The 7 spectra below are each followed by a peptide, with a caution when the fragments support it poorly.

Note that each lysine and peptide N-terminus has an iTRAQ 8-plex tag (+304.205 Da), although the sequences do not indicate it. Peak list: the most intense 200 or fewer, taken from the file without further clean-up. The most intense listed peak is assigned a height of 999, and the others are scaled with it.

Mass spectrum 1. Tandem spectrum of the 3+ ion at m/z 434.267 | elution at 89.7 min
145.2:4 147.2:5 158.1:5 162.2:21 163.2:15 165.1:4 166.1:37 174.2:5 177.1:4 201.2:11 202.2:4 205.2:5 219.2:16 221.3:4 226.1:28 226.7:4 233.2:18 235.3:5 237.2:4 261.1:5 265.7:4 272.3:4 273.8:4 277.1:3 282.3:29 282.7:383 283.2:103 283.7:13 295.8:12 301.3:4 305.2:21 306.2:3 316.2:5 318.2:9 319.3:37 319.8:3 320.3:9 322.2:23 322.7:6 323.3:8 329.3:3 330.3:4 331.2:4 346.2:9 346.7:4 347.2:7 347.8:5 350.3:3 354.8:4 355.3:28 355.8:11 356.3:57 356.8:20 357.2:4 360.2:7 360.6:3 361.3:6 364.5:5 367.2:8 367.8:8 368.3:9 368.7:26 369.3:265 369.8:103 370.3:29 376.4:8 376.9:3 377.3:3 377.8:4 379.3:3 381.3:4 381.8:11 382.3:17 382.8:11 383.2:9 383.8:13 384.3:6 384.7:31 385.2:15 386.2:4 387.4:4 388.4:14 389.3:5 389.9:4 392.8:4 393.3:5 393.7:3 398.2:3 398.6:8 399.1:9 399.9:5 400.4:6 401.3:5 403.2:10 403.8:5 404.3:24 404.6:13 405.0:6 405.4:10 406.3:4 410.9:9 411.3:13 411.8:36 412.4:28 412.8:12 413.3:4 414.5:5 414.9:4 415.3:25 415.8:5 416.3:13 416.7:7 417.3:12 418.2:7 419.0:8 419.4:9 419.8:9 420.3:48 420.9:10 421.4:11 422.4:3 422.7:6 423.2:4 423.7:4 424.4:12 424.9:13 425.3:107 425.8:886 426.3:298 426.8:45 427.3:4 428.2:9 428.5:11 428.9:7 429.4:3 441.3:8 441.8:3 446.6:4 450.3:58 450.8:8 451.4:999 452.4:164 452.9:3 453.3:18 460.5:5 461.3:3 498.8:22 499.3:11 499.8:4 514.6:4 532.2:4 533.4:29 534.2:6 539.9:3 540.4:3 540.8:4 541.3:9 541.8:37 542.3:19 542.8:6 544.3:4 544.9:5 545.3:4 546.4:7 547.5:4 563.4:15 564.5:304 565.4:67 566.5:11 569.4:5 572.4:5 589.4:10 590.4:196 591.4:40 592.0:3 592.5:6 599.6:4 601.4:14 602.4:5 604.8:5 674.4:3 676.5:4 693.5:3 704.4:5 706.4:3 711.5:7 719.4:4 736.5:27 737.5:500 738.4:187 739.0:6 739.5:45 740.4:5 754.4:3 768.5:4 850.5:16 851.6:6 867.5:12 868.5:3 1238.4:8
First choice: GGGGGFLK
Confidence: favoured, 75%
Fragment matches: 226.1 -> y1²⁺, 282.7 -> y2²⁺, 356.3 -> y3²⁺, 369.3 -> b6²⁺, 384.7 -> y4²⁺, 425.8 -> b7²⁺, 451.4 -> y1, 452.4 -> y1 13C, 533.4 -> b4, 534.2 -> b4 13C, 564.5 -> y2, 565.4 -> y2 13C, 590.4 -> b5, 591.4 -> b5 13C, 737.5 -> b6, 738.4 -> b6 13C

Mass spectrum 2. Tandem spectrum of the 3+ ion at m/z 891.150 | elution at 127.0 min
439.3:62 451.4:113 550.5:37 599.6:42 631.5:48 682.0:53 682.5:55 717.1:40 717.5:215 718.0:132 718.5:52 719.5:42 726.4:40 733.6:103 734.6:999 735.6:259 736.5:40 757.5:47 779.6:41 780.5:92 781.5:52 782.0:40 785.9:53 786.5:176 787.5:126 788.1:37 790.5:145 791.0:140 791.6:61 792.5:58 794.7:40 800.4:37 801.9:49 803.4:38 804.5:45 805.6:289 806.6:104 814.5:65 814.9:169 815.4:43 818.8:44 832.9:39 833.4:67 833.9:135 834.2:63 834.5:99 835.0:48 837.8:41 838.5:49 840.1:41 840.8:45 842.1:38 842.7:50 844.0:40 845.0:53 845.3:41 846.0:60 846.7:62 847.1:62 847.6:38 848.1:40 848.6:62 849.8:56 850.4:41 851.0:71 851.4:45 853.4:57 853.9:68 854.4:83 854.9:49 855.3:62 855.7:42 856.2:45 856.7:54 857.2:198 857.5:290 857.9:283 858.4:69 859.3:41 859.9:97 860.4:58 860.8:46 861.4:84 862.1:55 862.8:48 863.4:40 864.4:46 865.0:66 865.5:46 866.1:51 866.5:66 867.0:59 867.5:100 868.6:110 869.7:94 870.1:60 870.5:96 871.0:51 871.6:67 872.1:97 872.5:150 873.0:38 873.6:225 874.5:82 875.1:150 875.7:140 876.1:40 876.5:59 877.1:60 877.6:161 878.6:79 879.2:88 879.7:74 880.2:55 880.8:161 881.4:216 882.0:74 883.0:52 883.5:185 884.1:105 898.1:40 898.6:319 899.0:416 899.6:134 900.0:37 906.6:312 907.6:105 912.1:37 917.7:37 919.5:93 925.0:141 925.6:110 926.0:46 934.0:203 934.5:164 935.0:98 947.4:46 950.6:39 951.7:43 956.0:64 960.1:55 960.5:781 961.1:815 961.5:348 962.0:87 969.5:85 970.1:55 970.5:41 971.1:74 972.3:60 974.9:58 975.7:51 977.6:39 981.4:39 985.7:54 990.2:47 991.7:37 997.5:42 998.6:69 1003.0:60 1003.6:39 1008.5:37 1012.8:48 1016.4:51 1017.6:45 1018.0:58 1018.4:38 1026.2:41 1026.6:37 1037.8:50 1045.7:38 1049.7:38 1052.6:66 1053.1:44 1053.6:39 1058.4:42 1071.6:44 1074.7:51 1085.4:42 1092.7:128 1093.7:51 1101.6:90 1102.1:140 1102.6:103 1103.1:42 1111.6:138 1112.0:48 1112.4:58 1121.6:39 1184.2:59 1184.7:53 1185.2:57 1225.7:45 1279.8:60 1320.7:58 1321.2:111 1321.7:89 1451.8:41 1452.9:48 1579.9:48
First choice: FTQVSPTTLTAQWTAPSVK
Confidence: probable, 95%
Bond coverage: 11 of 18
Fragment matches: 451.4 -> y1, 550.5 -> y2, 717.5 -> y4-NH3 or b11-H2O²⁺, 734.6 -> y4, 735.6 -> y4 13C, 780.5 -> b4, 781.5 -> b4 13C, 790.5 -> b12²⁺, 805.6 -> y5, 806.6 -> y5 13C, 854.4 -> y13²⁺, 867.5 -> b5, 883.5 -> b13²⁺, 906.6 -> y6, 907.6 -> y6 13C, 925.0 -> b14-H2O²⁺, 934.0 -> b14²⁺, 960.5 -> b15-H2O²⁺, 969.5 -> b15²⁺, 1092.7 -> y7, 1093.7 -> y7 13C, 1279.8 -> b9, 1451.8 -> b11, 1579.9 -> b12

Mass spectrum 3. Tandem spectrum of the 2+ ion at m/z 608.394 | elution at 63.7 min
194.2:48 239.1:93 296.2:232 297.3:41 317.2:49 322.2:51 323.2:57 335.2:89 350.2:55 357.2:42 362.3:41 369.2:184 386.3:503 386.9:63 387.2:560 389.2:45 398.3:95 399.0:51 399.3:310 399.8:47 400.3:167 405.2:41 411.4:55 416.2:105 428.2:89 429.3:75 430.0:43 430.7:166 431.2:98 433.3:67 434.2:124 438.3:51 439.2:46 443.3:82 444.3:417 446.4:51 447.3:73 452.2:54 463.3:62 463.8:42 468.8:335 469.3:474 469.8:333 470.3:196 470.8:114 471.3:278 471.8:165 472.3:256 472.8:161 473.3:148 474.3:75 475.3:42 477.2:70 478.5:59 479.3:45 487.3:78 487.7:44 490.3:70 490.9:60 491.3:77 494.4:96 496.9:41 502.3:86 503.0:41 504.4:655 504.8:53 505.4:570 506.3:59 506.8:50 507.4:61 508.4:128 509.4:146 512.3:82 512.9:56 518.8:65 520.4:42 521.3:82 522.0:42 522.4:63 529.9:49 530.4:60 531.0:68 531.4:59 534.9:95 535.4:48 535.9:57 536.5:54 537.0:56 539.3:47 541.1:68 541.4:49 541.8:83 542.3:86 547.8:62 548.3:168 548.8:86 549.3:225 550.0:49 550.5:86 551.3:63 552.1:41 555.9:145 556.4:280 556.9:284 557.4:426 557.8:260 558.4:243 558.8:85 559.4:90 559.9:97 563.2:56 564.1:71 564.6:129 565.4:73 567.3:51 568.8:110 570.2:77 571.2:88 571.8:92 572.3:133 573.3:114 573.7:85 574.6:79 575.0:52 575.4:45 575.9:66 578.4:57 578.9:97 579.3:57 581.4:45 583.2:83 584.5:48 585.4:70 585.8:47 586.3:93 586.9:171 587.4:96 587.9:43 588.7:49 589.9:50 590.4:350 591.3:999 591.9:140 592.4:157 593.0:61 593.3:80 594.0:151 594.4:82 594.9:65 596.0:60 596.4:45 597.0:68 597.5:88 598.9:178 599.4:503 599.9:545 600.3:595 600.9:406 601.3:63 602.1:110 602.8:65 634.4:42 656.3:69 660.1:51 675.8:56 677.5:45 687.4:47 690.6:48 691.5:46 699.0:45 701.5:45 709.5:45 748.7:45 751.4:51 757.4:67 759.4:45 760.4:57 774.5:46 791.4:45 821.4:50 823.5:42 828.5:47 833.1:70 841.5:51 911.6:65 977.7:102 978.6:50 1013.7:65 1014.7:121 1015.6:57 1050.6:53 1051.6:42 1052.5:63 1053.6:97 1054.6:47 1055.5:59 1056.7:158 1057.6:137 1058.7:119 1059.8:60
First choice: unassigned

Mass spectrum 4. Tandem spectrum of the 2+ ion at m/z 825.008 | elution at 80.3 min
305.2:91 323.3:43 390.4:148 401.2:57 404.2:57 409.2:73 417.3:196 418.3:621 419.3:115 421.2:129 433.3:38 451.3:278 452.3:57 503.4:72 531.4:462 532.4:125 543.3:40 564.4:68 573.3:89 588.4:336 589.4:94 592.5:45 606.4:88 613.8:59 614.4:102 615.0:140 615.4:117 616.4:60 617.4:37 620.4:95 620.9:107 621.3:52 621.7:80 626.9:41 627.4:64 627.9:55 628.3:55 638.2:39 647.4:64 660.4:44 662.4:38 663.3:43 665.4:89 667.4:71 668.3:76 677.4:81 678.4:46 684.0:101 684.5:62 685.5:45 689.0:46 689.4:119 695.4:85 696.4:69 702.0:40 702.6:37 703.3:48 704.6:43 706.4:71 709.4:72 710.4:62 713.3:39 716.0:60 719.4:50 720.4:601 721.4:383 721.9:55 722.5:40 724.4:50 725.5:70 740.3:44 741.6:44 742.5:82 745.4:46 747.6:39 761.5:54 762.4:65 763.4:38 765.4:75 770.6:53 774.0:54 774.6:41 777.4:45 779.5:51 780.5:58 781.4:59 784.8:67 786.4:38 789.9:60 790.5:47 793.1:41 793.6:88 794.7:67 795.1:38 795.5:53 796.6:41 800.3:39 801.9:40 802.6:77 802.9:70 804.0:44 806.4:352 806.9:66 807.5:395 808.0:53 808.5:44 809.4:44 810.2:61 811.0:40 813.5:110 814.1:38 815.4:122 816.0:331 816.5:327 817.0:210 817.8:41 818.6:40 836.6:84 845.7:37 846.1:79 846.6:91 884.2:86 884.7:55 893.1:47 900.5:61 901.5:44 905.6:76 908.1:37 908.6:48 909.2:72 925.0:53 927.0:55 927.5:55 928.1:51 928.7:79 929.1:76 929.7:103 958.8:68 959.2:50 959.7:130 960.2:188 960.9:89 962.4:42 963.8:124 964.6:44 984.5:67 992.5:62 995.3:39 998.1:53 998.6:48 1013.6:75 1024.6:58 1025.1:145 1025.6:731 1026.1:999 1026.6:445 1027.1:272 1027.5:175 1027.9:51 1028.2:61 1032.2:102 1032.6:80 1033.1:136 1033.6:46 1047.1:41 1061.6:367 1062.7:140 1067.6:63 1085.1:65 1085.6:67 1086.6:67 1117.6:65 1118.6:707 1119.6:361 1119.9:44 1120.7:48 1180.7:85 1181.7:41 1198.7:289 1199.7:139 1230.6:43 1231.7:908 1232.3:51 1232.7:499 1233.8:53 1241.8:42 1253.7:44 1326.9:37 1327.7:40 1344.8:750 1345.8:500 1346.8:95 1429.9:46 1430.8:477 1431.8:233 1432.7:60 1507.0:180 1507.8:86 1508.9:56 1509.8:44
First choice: ILGPQGNTIK
Confidence: probable, 85%
Bond coverage: 8 of 9
Fragment matches: 390.4 -> a1, 418.3 -> b1, 419.3 -> b1 13C, 433.3 -> y1-H2O, 451.3 -> y1, 452.3 -> y1 13C, 503.4 -> a2, 531.4 -> b2, 532.4 -> b2 13C, 564.4 -> y2, 588.4 -> b3, 589.4 -> b3 13C, 647.4 -> y3-H2O, 665.4 -> y3, 761.5 -> y4-H2O, 762.4 -> y4-NH3, 763.4 -> y4-NH3 13C, 779.5 -> y4, 813.5 -> b5, 816.0 -> precursor-H2O²⁺, 836.6 -> y5, 984.5 -> b7, 1061.6 -> y7, 1062.7 -> y7 13C, 1067.6 -> b8-H2O, 1085.6 -> b8, 1118.6 -> y8, 1119.6 -> y8 13C, 1180.7 -> b9-H2O, 1198.7 -> b9, 1199.7 -> b9 13C, 1231.7 -> y9

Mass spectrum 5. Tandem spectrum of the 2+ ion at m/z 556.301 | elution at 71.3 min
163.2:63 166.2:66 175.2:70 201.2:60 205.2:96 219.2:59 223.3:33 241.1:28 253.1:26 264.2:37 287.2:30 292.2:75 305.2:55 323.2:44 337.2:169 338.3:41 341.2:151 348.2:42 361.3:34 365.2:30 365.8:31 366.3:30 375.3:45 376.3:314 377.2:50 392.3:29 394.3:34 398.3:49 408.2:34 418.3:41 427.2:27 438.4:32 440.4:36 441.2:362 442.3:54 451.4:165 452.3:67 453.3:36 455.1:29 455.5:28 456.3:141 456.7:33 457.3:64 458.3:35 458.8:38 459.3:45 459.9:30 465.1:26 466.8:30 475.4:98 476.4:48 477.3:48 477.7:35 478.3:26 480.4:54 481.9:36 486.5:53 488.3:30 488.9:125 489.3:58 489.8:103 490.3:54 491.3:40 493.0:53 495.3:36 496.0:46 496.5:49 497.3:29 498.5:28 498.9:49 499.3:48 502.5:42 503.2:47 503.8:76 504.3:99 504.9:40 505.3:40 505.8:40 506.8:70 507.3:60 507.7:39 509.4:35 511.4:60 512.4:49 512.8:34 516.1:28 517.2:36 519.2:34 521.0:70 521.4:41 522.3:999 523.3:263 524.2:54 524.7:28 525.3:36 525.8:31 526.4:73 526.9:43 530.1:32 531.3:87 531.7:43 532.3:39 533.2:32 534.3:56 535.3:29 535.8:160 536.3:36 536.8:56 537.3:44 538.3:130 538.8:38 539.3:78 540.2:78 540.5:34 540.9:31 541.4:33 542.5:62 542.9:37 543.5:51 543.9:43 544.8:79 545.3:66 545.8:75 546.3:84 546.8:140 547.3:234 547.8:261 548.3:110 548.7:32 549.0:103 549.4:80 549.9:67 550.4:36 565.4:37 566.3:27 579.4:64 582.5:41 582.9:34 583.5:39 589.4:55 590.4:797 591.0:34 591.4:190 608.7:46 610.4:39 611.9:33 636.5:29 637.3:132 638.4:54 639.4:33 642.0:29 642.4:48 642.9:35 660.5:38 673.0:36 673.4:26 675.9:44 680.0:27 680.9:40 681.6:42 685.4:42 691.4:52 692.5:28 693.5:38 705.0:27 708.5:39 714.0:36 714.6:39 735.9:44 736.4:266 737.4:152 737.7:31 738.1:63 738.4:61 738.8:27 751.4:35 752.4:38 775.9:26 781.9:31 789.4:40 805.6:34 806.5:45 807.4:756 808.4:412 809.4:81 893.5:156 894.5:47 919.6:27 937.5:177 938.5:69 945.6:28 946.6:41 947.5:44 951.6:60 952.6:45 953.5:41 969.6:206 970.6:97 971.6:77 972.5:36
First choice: AVDFAER
Confidence: favoured, 80%
Fragment matches: 175.2 -> y1, 375.3 -> y3, 376.3 -> b1, 377.2 -> b1 13C, 475.4 -> b2, 504.3 -> y4-H2O, 522.3 -> y4, 523.3 -> y4 13C, 547.3 -> precursor-H2O²⁺, 590.4 -> b3, 637.3 -> y5, 638.4 -> y5 13C, 736.4 -> y6, 937.5 -> b6, 938.5 -> b6 13C

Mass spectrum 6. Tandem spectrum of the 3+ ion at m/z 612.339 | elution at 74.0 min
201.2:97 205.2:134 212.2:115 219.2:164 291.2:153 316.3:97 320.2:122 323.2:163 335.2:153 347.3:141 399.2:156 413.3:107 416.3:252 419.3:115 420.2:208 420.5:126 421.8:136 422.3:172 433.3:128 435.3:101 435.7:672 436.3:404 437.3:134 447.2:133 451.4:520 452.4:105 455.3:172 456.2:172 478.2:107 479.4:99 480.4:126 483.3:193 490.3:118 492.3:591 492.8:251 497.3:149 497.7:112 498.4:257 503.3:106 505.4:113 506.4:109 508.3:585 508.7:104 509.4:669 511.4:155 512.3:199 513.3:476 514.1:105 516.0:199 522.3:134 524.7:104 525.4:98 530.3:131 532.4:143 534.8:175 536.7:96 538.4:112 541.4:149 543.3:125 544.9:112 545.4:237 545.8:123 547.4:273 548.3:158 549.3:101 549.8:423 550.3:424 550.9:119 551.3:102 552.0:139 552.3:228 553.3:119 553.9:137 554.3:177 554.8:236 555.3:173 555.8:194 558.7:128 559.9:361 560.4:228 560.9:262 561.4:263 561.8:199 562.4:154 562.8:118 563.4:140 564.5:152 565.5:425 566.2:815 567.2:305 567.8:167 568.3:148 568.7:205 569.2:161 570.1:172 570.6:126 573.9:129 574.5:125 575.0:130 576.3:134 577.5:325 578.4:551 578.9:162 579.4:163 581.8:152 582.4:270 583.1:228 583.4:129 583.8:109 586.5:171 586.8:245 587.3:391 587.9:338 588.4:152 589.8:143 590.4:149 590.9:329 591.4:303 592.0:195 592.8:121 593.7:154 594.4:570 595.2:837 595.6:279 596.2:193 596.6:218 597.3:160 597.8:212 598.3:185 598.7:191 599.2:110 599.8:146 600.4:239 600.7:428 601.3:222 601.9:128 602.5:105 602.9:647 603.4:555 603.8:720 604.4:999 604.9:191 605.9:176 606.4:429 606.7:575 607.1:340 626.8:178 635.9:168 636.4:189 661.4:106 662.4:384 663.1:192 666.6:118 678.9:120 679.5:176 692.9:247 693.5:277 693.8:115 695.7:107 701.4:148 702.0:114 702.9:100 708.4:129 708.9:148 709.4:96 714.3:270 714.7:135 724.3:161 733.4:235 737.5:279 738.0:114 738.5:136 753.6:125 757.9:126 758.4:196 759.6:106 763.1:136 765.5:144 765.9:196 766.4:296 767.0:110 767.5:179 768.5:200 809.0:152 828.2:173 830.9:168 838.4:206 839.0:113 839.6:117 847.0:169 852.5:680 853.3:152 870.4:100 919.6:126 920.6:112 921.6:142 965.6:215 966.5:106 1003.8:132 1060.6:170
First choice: DLEAHIDTANK
Confidence: secure, 98%
Bond coverage: 9 of 10
Fragment matches: 420.2 -> b1, 435.7 -> b5²⁺, 451.4 -> y1, 452.4 -> y1 13C, 492.3 -> b6²⁺, 549.8 -> b7²⁺, 565.5 -> y2, 587.3 -> y8²⁺, 600.7 -> b8²⁺, 606.7 -> precursor-H2O³⁺, 636.4 -> y3, 662.4 -> b3, 733.4 -> b4, 737.5 -> y4, 852.5 -> y5, 853.3 -> y5 13C, 870.4 -> b5, 965.6 -> y6, 966.5 -> y6 13C

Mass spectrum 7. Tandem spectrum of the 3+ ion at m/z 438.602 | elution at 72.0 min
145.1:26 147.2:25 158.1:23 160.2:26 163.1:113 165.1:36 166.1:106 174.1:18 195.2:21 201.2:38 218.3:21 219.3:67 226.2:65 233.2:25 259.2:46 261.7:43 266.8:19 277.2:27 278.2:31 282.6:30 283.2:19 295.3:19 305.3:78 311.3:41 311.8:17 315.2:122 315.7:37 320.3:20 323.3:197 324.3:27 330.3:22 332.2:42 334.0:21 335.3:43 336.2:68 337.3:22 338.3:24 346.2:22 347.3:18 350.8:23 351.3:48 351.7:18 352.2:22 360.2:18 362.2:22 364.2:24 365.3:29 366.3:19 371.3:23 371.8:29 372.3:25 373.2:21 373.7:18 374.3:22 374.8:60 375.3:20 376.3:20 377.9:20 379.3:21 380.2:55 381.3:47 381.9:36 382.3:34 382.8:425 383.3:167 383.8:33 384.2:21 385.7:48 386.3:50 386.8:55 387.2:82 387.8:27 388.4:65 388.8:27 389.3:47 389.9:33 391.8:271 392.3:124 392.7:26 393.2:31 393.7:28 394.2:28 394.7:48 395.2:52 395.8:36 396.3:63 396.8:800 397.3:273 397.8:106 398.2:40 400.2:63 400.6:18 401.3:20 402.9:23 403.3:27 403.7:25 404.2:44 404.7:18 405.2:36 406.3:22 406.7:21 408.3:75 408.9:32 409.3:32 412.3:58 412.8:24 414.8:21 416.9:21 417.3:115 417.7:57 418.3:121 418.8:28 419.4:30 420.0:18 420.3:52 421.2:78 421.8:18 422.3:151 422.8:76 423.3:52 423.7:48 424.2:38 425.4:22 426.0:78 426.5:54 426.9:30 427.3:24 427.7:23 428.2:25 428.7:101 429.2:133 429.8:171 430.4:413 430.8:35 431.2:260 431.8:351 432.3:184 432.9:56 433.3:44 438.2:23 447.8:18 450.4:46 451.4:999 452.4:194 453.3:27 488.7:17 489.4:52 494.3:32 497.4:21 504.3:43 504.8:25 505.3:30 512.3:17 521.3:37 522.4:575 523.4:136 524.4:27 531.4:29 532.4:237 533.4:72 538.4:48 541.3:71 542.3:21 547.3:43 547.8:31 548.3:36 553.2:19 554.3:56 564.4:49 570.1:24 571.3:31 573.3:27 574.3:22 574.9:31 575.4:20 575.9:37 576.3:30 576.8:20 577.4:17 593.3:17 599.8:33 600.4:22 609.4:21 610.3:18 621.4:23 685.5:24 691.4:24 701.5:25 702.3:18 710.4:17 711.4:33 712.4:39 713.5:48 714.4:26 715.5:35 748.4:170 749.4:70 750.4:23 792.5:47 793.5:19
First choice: M(+15.99)AAVVAK
Confidence: uncertain, 60%
Fragment matches: 396.8 -> b5²⁺ or y5²⁺, 431.8 -> y6²⁺, 451.4 -> y1, 522.4 -> y2

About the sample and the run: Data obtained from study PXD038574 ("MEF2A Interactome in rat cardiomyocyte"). Sample: Rattus norvegicus. Sample conditions: strain: Sprague Dawley; material: primary neonatal cardiomyocytes; treatment: anti-Flag immunoprecipitation; medium: DMEM/F12 with 10% fetal bovine serum; mixed conditions: 3 Flag-MEF2A transfected and 3 non-transfected control IPs. Enzymatic digestion was performed using trypsin. Instrument: Orbitrap Fusion (fragmentation by CID). Fragment tolerance: 0.5 m/z.